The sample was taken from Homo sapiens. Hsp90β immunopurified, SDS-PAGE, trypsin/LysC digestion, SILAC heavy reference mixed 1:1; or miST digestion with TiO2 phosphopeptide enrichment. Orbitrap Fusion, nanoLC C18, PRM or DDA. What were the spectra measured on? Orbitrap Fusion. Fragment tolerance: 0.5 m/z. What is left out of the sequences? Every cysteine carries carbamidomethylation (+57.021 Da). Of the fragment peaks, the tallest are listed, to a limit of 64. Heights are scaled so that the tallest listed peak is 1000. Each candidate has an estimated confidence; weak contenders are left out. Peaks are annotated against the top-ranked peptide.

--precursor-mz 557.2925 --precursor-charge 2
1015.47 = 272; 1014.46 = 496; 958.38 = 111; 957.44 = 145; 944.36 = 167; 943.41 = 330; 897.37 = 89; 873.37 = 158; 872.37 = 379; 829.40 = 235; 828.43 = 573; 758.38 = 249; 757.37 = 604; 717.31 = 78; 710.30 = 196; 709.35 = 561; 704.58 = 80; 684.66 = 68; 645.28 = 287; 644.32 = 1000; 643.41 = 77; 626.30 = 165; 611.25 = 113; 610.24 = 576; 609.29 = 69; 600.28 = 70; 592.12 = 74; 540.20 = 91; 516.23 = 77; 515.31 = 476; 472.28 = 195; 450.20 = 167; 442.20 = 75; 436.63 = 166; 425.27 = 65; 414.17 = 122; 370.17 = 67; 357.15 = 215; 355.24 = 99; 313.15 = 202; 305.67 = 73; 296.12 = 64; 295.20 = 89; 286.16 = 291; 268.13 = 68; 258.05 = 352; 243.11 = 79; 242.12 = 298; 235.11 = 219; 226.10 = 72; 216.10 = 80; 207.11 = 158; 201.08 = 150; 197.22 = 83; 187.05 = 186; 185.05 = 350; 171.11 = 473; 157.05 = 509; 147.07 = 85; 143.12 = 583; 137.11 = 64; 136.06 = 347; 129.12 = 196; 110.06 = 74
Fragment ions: y1 +R(+10.01) at 185.05 | y2 +Q at 313.15 | y3 +T at 414.17 | y4 +T at 515.31 | y5 +E at 644.32 | y6 +I at 757.37 | y7 +A at 828.43 | y8 +E at 957.44 | y9 +G at 1014.46 | b2 +VG at 157.05 | b3 +E at 286.16 | b4 +A at 357.15 | y2-H2O at 295.20 | y5-H2O at 626.30 | y6-H2O²⁺ at 370.17 | b3-H2O at 268.13 | a2 at 129.12 | a3 at 258.05 | a5 at 442.20 | y4 M+1 at 516.23 | y5 M+1 at 645.28 | y6 M+1 at 758.38 | y7 M+1 at 829.40 | y8 M+1 at 958.38 | y9 M+1 at 1015.47
Matches:
1) VGEAIETTQR(+10.01)	high
Modifications: a heavy SILAC label on R10
Molecular formula: C39[13C]6H78N10[15N]4O18
Share of listed intensity explained: 51%
Protein's organism: Homo sapiens